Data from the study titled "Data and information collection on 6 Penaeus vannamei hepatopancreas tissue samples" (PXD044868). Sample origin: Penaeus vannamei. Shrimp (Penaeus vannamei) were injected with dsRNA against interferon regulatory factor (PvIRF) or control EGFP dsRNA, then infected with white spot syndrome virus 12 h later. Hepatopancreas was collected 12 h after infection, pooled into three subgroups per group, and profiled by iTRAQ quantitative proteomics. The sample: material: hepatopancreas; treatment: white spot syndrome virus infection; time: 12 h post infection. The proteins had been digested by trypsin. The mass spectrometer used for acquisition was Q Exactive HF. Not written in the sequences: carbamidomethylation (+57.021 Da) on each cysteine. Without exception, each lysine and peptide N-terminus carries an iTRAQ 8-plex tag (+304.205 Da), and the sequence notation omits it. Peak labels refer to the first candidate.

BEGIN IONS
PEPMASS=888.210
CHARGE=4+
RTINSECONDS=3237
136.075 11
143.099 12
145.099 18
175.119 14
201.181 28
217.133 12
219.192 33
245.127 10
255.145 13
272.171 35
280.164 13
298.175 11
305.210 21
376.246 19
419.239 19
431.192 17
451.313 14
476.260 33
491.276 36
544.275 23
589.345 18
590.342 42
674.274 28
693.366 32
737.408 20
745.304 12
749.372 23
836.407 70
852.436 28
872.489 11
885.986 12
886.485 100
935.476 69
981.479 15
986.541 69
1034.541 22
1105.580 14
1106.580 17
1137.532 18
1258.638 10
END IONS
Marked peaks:
y1 175.119
y2 272.171
y3 419.239
y4 476.260
y5 589.345
y6 749.372
y7 836.407
y8 935.476
y9 1034.541
y10 1105.580
b1 376.246
b2 491.276
b3 590.342
b4 737.408
b5 852.436
b6 981.479
b11²⁺ 886.485
b18²⁺ 1258.638
y2-NH3 255.145
b8-H2O 1137.532
PF-CO internal 217.133
PF internal 245.127
PFAD internal 431.192
PFADQD internal 674.274
tag ion 305.210
y10+i 1106.580
Possible peptides:
#1 ADVFDESSLAKPFADQDAVVSCLGFPR: 99%
Elemental formula: C144[13C]14H245N39[15N]2O49S; Calculated monoisotopic mass: 3548.8071 Da; Share of listed intensity explained: 71%; Cleavages seen: 17 of 26; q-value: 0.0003; Observed mass: 3548.811 Da